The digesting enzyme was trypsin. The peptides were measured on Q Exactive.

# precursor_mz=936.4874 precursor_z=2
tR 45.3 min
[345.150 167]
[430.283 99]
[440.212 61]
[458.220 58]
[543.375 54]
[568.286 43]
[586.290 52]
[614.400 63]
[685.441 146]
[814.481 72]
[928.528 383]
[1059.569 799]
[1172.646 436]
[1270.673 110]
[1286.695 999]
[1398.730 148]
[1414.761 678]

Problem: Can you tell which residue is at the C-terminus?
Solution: Arginine, symbol R.

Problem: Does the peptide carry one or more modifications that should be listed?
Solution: Nope.

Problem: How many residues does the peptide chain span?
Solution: It contains 18 residues.

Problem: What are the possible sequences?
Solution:
#1 TGADLQNLMNEAAILAAR (confidence 0.99)

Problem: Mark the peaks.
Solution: {"345.15": "b4", "430.28": "y4", "440.21": "b5-H2O", "458.22": "b5", "543.38": "y5", "568.29": "b6-H2O", "586.29": "b6", "614.40": "y6", "685.44": "y7", "814.48": "y8", "928.53": "y9", "1059.57": "y10", "1172.65": "y11", "1286.70": "y12", "1414.76": "y13"}

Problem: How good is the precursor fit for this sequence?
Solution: +1.7 ppm, based on a calculated m/z of 936.4858.

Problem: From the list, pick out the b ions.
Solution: b4, b5 and b6.

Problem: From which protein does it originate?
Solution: ATP-dependent zinc metalloprotease FTSH 5, chloroplastic (FTSH5, Q9FH02), residues 455 to 472 (shared; other genes: 5).